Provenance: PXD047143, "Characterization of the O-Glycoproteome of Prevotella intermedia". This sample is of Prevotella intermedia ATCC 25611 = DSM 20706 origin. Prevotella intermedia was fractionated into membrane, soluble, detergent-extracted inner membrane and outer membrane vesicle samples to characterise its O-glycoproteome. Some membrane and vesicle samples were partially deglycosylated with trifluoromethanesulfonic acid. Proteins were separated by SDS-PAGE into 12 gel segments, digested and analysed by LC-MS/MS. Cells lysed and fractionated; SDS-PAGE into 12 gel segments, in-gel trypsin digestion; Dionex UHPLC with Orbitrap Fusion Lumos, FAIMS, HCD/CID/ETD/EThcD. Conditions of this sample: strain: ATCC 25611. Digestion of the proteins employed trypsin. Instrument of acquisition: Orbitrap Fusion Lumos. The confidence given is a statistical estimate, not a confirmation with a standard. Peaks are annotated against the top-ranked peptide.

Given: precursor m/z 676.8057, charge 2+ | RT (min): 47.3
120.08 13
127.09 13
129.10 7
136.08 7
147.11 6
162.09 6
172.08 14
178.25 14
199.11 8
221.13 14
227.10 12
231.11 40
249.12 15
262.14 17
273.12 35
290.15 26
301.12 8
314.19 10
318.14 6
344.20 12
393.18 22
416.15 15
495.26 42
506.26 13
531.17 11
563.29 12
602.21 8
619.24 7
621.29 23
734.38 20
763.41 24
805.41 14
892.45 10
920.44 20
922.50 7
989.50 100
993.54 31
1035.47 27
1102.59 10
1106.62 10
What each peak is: 127.09 = a1; 129.10 = y1-18; 136.08 = Imm-Y; 147.11 = y1; 262.14 = y2; 290.15 = a2; 301.12 = b2-17; 318.14 = b2; 393.18 = y3; 416.15 = b3-17; 506.26 = y4; 531.17 = b4-17; 602.21 = b5-17; 619.24 = b5; 621.29 = y5; 734.38 = y6; 805.41 = y7; 920.44 = y8; 1035.47 = y9
Match: [+26.0157]-QYDDALDIMDK
Probability: 0.50
Next best: another sequence or form - 0.50
Measured neutral mass: 1351.597 Da